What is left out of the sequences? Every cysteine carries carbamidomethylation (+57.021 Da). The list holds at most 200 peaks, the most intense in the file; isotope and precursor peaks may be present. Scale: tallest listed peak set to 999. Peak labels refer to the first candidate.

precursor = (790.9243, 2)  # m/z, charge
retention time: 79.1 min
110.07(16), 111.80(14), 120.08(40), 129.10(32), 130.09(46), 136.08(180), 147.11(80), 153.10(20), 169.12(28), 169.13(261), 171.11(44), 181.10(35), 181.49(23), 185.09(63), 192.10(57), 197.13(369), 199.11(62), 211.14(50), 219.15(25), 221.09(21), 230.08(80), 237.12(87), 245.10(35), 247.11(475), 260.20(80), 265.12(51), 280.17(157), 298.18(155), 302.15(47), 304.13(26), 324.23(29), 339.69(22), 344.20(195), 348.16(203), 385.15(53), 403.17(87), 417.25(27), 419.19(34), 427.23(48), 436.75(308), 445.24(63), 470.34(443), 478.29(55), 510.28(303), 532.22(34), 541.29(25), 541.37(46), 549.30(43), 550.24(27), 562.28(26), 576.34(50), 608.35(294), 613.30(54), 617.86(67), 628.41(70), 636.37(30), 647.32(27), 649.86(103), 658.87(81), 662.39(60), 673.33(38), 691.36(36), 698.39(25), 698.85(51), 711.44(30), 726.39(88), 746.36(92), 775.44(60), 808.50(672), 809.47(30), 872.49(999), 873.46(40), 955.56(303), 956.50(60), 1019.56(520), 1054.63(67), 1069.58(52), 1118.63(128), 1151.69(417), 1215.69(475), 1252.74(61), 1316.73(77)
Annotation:
y1 +K 147.11
y2 +I 260.20
y4 +PL 470.34
y5 +A 541.37
y6 +S 628.41
y7 +M(ox) 775.44
y8 +P 872.49
y8 2+ 436.75
y9 +F 1019.56
y9 2+ 510.28
y10 +V 1118.63
y11 +P 1215.69
y11 2+ 608.35
y12 +T 1316.73
y12 2+ 658.87
b2 +YT 265.12
b5 +TPV 562.28
y1-H2O 129.10
y1-NH3 130.09
y7-CH4SO 711.44
y8-CH4SO 808.50
y9-CH4SO 955.56
y9-CH4SO 2+ 478.29
y10-CH4SO 1054.63
y11-CH4SO 1151.69
y11-CH4SO 2+ 576.34
y12-H2O 2+ 649.86
b2-H2O 247.11
b3-H2O 348.16
b6-H2O 691.36
a2 237.12
int(PV-CO) 169.13
int(TP-CO) 171.11
int(TP-H2O) 181.10
int(PV) 197.13
int(TP) 199.11
int(PL) 211.14
int(PM(ox)) 245.10
int(TPV-H2O) 280.17
int(TPV) 298.18
int(PLI) 324.23
int(PVF) 344.20
int(PM(ox)SA) 403.17
int(TPVF) 445.24
int(PM(ox)SAPL) 613.30
imm. F 120.08
imm. Y 136.08
Candidate: YTTPVFPM(ox)SAPLIK - near certain
Modifications: oxidation on M8; Molecular formula: C75H117N15O20S; Calculated mass: 1579.8320 Da; Precursor error: +1.3 ppm; Cleavages seen: 11 of 13; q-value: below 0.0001; Protein match: Rhoptry neck protein 2 (RON2, B6KV60); Protein's organism: Toxoplasma gondii; Neutral mass: 1579.834 Da

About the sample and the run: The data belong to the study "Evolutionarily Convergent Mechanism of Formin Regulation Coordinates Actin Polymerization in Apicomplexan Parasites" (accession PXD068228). The origin of the sample is Toxoplasma gondii ME49. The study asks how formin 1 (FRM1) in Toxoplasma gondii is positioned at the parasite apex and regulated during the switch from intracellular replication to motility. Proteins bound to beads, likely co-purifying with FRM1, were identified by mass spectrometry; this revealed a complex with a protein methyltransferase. Sample details: strain: ME49; extract: in-gel tryptic digest. The protein sample was treated with trypsin for digestion. Spectra were acquired on Orbitrap Eclipse.